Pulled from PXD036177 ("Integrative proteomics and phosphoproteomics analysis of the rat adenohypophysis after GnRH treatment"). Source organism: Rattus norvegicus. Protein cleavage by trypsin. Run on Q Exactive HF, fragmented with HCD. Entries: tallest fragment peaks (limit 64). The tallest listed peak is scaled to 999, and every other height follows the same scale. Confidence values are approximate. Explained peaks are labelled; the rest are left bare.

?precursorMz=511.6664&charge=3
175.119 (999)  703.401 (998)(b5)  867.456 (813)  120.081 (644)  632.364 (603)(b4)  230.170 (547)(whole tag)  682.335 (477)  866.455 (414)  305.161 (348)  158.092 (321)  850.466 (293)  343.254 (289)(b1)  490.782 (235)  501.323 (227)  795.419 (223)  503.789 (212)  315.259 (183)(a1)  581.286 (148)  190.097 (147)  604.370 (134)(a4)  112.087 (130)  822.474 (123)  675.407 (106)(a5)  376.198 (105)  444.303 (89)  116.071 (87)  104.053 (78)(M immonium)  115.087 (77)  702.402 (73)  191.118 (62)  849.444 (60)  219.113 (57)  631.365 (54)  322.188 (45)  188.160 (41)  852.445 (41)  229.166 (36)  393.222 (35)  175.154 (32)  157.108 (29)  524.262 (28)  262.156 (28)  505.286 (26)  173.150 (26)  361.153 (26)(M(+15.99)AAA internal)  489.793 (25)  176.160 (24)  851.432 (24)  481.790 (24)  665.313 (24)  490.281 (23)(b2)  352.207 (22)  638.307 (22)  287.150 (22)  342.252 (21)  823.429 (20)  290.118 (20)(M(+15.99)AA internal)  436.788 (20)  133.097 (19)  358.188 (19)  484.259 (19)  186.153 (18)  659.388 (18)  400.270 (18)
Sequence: (+229.16)-IM(+15.99)AAAK(+229.16)PK(+229.16)
Posterior probability: 80%
Competing matches: anything else - 20%